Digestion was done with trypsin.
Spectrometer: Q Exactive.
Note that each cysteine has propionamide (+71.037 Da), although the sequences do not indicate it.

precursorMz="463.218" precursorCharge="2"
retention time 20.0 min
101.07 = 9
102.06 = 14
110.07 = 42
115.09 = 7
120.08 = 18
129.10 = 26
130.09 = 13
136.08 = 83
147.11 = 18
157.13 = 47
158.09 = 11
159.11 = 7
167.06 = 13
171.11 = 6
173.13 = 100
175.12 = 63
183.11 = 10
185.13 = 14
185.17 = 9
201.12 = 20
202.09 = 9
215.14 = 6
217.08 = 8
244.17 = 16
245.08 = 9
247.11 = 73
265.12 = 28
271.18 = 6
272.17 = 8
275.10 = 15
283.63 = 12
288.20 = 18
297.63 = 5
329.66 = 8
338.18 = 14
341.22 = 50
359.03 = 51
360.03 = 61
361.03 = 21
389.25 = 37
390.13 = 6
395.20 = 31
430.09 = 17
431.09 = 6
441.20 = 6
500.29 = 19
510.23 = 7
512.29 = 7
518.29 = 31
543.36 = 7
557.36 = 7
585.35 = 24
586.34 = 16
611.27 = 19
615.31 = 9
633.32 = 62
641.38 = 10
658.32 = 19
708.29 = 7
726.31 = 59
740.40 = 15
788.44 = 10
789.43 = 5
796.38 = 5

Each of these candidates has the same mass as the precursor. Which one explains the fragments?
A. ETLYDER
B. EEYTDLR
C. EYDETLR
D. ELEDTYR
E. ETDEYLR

Option C: EYDETLR. Counting the matched b and y ions gives 2 for A, 3 for B, 6 for C, 3 for D and 3 for E.

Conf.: 99%
Marked peaks: 102.06 (a1), 136.08 (imm Y), 158.09 (y1-NH3), 175.12 (y1), 265.12 (a2), 271.18 (y2-NH3), 275.10 (b2-H2O), 288.20 (y2), 389.25 (y3), 390.13 (b3-H2O), 500.29 (y4-H2O), 518.29 (y4), 615.31 (y5-H2O), 633.32 (y5), 796.38 (y6)